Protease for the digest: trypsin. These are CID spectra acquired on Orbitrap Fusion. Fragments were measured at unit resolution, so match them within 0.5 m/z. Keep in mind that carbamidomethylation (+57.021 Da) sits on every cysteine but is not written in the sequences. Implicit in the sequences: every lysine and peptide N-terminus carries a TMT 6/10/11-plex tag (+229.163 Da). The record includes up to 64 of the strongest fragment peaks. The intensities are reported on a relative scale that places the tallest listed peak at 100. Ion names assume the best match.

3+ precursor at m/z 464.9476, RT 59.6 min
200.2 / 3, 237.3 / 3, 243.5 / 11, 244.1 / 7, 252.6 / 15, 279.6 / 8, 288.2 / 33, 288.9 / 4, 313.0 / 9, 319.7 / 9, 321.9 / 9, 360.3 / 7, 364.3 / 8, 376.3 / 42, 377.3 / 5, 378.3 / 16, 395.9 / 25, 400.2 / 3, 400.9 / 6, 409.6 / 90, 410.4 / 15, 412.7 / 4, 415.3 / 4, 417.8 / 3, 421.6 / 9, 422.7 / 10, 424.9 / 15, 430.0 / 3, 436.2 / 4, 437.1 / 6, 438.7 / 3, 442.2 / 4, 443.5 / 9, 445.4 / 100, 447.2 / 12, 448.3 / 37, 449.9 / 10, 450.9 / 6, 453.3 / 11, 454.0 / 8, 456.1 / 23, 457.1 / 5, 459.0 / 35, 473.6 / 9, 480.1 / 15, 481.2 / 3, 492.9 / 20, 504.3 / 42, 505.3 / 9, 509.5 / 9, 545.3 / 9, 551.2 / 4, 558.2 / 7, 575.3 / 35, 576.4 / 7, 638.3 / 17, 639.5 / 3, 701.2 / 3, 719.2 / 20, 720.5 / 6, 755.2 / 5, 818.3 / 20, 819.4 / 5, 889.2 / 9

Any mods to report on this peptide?
Nope.

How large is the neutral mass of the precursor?
1391.821 Da, obtained as 3 × (m/z − 1.00728).

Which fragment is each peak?
y1 = 376.3, y2 = 504.3, y2++ = 252.6, y3 = 575.3, y3++ = 288.2, b4 = 719.2, b4++ = 360.3, b5 = 818.3, b5++ = 409.6, b6++ = 445.4, b7++ = 509.5, a2 = 448.3, y1 isotope = 377.3, y2 isotope = 505.3, b5 isotope = 819.4

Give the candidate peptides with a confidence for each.
VFQDVAQK
P(correct): 98%

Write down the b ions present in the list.
b4, b5, b6 and b7.